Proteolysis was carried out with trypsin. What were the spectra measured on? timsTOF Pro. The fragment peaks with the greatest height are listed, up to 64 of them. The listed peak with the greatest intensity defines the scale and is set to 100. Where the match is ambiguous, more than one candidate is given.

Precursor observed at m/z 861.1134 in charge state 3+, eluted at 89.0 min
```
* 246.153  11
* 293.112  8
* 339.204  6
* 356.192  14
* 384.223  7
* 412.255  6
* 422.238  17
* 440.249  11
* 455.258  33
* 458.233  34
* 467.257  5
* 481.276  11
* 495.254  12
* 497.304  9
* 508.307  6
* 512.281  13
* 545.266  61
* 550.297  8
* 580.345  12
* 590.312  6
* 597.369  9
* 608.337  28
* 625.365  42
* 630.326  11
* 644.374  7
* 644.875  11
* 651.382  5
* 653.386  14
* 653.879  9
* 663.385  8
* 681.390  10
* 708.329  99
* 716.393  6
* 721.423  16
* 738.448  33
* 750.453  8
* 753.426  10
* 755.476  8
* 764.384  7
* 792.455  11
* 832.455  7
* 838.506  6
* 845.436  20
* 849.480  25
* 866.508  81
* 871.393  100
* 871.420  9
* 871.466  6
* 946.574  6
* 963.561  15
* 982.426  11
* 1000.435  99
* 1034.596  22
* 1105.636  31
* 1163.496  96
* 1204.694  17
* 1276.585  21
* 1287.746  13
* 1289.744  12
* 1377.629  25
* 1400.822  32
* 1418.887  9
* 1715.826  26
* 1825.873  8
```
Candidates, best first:
#1 IQNVGLLQPAAVTLYEYYSPDAR [tentative, 50%]
#2 IQNVGLLQPAAVTIYEYYSPDAR [tentative, 50%]
I/L variants: identical fragment masses.
Precursor neutral mass: 2580.318 Da
Marked peaks, assuming the first: 246.153 = y(2) | 293.112 = internal-YE | 339.204 = internal-LQP | 356.192 = b(3) | 384.223 = internal-NVGL | 412.255 = internal-GLLQ | 440.249 = internal-PAAVT | 455.258 = b(4) | 458.233 = y(4) | 495.254 = b(5)-NH3 | 512.281 = b(5) | 545.266 = y(5) | 597.369 = a(6) | 608.337 = b(6)-NH3 | 625.365 = b(6) | 708.329 = y(6) | 721.423 = b(7)-NH3 | 738.448 = b(7) | 849.480 = b(8)-NH3 | 866.508 = b(8) | 871.393 = y(7) | 963.561 = b(9) | 982.426 = y(8)-H2O | 1000.435 = y(8) | 1034.596 = b(10) | 1105.636 = b(11) | 1163.496 = y(9) | 1204.694 = b(12) | 1276.585 = y(10) | 1287.746 = b(13)-H2O | 1377.629 = y(11) | 1400.822 = b(14)-H2O | 1715.826 = y(15) | 1825.873 = y(16)-H2O